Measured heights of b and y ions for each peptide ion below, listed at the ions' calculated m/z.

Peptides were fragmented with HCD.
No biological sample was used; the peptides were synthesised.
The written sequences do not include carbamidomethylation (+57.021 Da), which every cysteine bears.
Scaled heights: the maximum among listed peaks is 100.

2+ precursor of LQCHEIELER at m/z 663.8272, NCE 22
543.2559   100.0 [y8^2];
1085.5044   51.2 [y8];
242.1499   44.0 [b2];
925.4738   31.4 [y7];
607.2852   25.6 [y9^2];
659.3723   23.8 [y5];
788.4149   22.0 [y6];
402.1806   21.3 [b3];
175.1190   16.5 [y1];
668.2820   16.4 [b5];
546.2882   16.0 [y4];
417.2456   15.6 [y3];
539.2395   11.6 [b4];
1152.5354   10.3 [b9];
910.4088   10.3 [b7];
781.3661   9.7 [b6];
463.2405   8.1 [y7^2];
304.1616   5.5 [y2];
1023.4928   4.4 [b8];
512.2501   1.3 [b8^2]

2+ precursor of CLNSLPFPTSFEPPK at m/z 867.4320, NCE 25
1146.5830   100.0 [y10];
588.2810   13.9 [b5];
475.1969   11.7 [b4];
341.2183   9.9 [y3];
902.4618   9.3 [y8];
388.1649   8.7 [b3];
274.1220   8.7 [b2];
1259.6670   5.0 [y11];
1460.7421   3.7 [y13];
1346.6991   3.3 [y12];
1049.5303   2.3 [y9];
832.4022   1.6 [b7];
1393.6456   1.3 [b12];
704.3614   1.1 [y6];
470.2609   0.9 [y4];
685.3338   0.6 [b6];
244.1656   0.5 [y2];
573.7951   0.5 [y10^2];
630.3372   0.4 [y11^2];
147.1128   0.3 [y1]

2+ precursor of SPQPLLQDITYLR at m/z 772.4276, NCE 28
908.4836   100.0 [y7];
780.4250   67.8 [y6];
1021.5677   66.2 [y8];
616.3559   56.7 [y10^2];
552.3140   36.5 [y4];
665.3981   33.8 [y5];
1231.7045   22.1 [y10];
451.2664   13.4 [y3];
175.1190   13.3 [y1];
511.2875   12.1 [y8^2];
454.7455   7.7 [y7^2];
288.2030   5.2 [y2]

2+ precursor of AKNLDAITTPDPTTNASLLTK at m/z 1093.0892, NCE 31
1257.6685   100.0 [y12];
1045.5887   96.3 [y10];
1459.7639   62.3 [y14];
1358.7162   35.4 [y13];
726.4145   32.2 [b7];
542.2933   29.9 [b5];
613.3304   26.5 [b6];
928.5098   21.9 [b9];
200.1394   21.1 [b2];
1572.8479   20.0 [y15];
561.3607   15.8 [y5];
1140.5895   14.6 [b11];
248.1605   14.3 [y2];
827.4622   13.7 [b8];
427.2664   13.3 [b4];
361.2445   12.7 [y3];
1643.8850   12.0 [y16];
314.1823   11.9 [b3];
746.4407   10.0 [y7];
847.4883   9.1 [y8];
1758.9120   8.7 [y17];
474.3286   8.1 [y4];
632.3978   8.0 [y6];
1160.6157   6.1 [y11];
147.1128   4.5 [y1];
1871.9961   3.3 [y18];
1338.6899   2.9 [b13];
629.3379   2.8 [y12^2];
812.9125   2.2 [b16^2]

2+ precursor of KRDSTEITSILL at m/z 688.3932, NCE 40
717.3526   100.0 [b6];
245.1860   65.1 [y2];
1018.5164   54.6 [b9];
830.4366   52.6 [b7];
415.7220   40.4 [b7^2];
509.7618   29.9 [b9^2];
359.1799   29.0 [b6^2];
1131.6005   23.6 [b10];
132.1019   14.3 [y1];
466.2458   14.3 [b8^2];
931.4843   11.7 [b8];
487.2623   9.1 [b4];
400.2303   8.9 [b3];
285.2033   7.1 [b2];
588.3100   6.4 [b5];
566.3038   3.0 [b10^2];
1244.6844   1.9 [b11]

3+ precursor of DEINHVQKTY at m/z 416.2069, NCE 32
182.0812   100.0 [y1];
445.2299   68.4 [y7^2];
283.1288   65.1 [y2];
388.2085   54.9 [y6^2];
245.0768   50.0 [b2];
411.2238   39.6 [y3];
539.2824   24.1 [y4];
501.7720   22.8 [y8^2];
638.3508   22.0 [y5];
775.4097   13.9 [y6];
889.4526   5.4 [y7];
609.2627   2.9 [b5];
319.6790   1.8 [y5^2];
358.1609   1.7 [b3]

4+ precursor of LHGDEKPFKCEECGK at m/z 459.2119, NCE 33
577.7521   100.0 [y9^2];
251.1503   49.2 [b2];
574.2521   33.6 [y14^3];
782.2808   29.2 [y6];
529.2257   29.0 [y8^2];
423.1987   27.6 [b4];
385.5038   24.9 [y9^3];
364.1649   18.3 [y3];
910.3757   17.3 [y7];
455.6915   14.1 [y7^2];
552.2413   12.3 [b5];
622.2501   11.8 [y5];
493.2075   11.7 [y4];
528.5658   11.5 [y13^3];
204.1343   9.8 [y2];
1057.4441   7.5 [y8];
147.1128   5.6 [y1];
308.1717   5.0 [b3];
471.2163   4.9 [y11^3];
792.3451   4.8 [y13^2];
641.7996   3.8 [y10^2];
391.6440   3.2 [y6^2];
1154.4969   3.1 [y9];
706.3209   2.2 [y11^2];
680.3362   1.6 [b6];
428.2021   1.6 [y10^3];
509.5587   1.5 [y12^3];
462.7323   0.9 [b8^2];
763.8344   0.7 [y12^2];
526.7798   0.5 [b9^2];
544.2378   0.5 [b13^3];
340.6718   0.4 [b6^2]